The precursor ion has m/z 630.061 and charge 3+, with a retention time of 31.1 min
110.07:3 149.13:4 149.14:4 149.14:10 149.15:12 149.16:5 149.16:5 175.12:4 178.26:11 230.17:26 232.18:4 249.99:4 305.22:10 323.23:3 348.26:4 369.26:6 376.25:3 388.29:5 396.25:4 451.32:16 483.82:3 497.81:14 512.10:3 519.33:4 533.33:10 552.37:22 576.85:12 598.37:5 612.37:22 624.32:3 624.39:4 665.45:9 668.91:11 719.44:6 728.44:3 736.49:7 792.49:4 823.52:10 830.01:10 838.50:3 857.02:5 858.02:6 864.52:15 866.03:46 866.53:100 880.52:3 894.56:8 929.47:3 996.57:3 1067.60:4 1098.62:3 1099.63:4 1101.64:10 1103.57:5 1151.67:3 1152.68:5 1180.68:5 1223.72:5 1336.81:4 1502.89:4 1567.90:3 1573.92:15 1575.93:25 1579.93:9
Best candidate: [+304.2071]-K[+304.2071]QQ[+0.9840]ASAITK[+304.2071], probability 50%; or [+304.2071]-K[+304.2071]Q[+0.9840]QASAITK[+304.2071], probability 50%
The doubt is over which residue is modified.
From protein: Myozenin-2 (Myoz2, Q9JJW5) | Protein positions: 12-20
Peak labels, assuming the first:
| m/z | ion |
|---|---|
| 451.32 | y1 |
| 552.37 | y2 |
| 665.45 | y3 |
| 736.49 | y4 |
| 823.52 | y5 |
| 894.56 | y6 |
| 1151.67 | y8 |
| 369.26 | b1++ |
| 497.81 | b3++ |
| 533.33 | b4++ |
| 1152.68 | b5 |
| 576.85 | b5++ |
| 1223.72 | b6 |
| 612.37 | b6++ |
| 1336.81 | b7 |
| 668.91 | b7++ |
| 719.44 | b8++ |
| 624.39 | parent-NH3+++ |
| 305.22 | intact tag |

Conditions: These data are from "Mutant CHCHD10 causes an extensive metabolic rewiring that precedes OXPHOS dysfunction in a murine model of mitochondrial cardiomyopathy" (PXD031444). Sample species: Mus musculus. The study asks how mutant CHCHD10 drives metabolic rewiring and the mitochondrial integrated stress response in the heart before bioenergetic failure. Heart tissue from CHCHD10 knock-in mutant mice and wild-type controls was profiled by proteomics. Sample details: material: heart. Protease: trypsin. The fragmentation method was HCD, and the measurements were made on Orbitrap Fusion Lumos.